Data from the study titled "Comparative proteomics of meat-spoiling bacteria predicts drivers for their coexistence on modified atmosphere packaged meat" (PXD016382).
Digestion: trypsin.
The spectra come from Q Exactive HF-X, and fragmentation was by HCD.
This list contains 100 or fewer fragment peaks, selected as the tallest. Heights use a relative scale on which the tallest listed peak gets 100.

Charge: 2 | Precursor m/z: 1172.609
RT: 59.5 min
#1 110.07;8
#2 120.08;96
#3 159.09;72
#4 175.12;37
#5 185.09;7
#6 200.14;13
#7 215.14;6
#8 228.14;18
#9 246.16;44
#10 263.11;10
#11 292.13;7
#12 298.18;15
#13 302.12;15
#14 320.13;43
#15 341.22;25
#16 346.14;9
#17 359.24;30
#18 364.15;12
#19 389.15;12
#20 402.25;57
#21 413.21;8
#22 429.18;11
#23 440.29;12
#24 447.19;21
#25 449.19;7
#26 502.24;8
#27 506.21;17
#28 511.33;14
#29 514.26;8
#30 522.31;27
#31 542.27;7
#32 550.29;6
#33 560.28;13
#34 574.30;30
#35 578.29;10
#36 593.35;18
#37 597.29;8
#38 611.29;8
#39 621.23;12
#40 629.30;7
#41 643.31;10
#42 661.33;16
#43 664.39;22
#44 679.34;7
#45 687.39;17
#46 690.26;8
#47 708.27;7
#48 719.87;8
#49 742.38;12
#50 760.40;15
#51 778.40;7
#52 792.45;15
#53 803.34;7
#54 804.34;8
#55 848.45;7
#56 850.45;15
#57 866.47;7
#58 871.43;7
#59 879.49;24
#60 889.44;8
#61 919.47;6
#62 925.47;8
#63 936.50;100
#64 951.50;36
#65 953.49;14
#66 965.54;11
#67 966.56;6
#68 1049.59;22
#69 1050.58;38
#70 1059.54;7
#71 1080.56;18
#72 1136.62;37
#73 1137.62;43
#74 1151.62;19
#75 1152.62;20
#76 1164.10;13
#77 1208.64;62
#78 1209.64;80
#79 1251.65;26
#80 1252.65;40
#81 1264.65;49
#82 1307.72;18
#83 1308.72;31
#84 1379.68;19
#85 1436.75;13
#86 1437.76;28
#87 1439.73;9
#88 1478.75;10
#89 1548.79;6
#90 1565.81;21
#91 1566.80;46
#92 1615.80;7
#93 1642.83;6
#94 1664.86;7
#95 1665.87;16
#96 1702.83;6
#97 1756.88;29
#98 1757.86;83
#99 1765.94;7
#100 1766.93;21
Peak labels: 175.12: y1 +R | 597.29: y4 +MQY | 925.47: y7 +TQV | 1264.65: y10 +PEI | 1379.68: y11 +D | 1478.75: y12 +V | 1615.80: y13 +H | 1702.83: y14 +S | 228.14: b2 +NI | 341.22: b3 +L | 440.29: b4 +V | 511.33: b5 +A | 866.47: b8 +MSH | 965.54: b9 +V | 1080.56: b10 +D | 848.45: b8-H2O | 200.14: a2 | 1164.10: prec-NH3²⁺ | 110.07: immonium H
Sequences that fit:
1) NILVAMSHVDPEITQVMQYR (confidence 90%)
Mods: none | Chemical formula: C102H166N28O31S2 | Calculated monoisotopic mass: 2343.1715 Da | Cleavages seen: 12 of 19 | Protein: Putative gluconeogenesis factor (KII88_01715, A0AB35FX73) | Position in protein: 60-79 | Protein's organism: Leuconostoc gelidum | Order taken from the database: N1-I2, P11-I13, T14-V16, M17-Y19
Probably co-isolated: FDTTLTVEEVGTVTYLGDGVAR, 2+, precursor 1172.11. Ions: 246.16: y2 | 263.11: b2 | 364.15: b3 | 402.25: y4 | 574.30: y6 | 578.29: b5 | 679.34: b6 | 687.39: y7 | 850.45: y8 | 951.50: y9 | 1151.62: y11 | 1208.64: y12 | 1307.72: y13 | 1436.75: y14 | 1565.81: y15 | 1664.86: y16